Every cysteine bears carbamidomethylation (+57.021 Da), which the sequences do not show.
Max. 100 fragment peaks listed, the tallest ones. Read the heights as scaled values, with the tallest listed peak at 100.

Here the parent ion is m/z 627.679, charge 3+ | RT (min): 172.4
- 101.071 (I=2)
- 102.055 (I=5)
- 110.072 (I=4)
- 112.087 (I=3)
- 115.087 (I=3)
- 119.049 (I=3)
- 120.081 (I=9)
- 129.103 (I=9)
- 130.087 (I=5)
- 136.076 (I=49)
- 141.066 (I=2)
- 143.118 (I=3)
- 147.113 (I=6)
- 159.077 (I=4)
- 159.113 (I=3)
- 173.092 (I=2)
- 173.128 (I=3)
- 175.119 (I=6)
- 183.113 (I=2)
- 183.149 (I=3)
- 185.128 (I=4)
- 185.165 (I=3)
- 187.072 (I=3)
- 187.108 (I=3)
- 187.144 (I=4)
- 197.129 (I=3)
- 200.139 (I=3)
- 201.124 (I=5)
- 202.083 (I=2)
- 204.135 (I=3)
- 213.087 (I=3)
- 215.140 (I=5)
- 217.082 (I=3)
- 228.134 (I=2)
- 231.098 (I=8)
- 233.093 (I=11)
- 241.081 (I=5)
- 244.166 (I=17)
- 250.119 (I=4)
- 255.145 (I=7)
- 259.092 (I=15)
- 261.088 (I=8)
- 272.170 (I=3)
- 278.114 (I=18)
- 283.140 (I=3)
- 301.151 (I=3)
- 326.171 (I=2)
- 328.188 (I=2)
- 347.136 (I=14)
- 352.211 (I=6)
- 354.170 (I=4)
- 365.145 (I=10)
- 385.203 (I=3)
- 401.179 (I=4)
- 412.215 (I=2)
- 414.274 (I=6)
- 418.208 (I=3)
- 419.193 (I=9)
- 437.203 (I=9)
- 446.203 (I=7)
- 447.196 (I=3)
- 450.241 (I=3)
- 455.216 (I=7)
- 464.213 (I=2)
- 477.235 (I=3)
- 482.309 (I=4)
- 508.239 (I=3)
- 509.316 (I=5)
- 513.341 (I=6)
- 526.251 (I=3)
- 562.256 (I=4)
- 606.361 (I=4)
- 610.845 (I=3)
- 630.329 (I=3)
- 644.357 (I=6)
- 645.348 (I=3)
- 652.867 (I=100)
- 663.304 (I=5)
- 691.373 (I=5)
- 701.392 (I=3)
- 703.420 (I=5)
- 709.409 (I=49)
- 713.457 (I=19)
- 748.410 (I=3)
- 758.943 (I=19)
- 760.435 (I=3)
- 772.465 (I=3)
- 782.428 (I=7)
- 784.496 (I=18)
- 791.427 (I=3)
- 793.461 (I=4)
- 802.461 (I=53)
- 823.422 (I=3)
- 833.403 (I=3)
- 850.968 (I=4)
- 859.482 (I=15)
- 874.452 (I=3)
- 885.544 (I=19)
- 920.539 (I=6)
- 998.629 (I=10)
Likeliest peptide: YNSVIPMRPLNNPLPR - 0.99
Chemical formula: C84H137N25O22S
Monoisotopic mass: 1880.0091 Da
Intensity explained: 53%
Bonds covered: 9 of 15
From protein: TIR domain-containing adapter molecule 2 (TICAM2, Q86XR7)
Position in protein: 167-182
Neutral mass: 1880.015 Da
Order not shown by the fragments: P6-R8, P9-N12, P13-L14
Ions assigned:
112.09 imm. R-NH3
136.08 imm. Y
159.11 internal SV-CO
175.12 y1
187.11 internal SV
200.14 internal LN-CO
202.08 internal NS
228.13 internal LN
250.12 a2
255.15 y2-NH3
261.09 b2-NH3
272.17 y2
278.11 b2
283.14 internal NSV-H2O
301.15 internal NSV
347.14 b3-H2O
365.15 b3
385.20 internal PMR
446.20 b4-H2O
464.21 b4
482.31 y4
644.36 y11-NH3^2
652.87 y11^2
709.41 y12^2
758.94 y13^2
793.46 y14-H2O^2
802.46 y14^2
850.97 y15-NH3^2
859.48 y15^2
920.54 y8

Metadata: Organism: Homo sapiens. Experimental condition: material: cell line; strain: IOSE7576. Protein cleavage by trypsin. Fragmentation: HCD.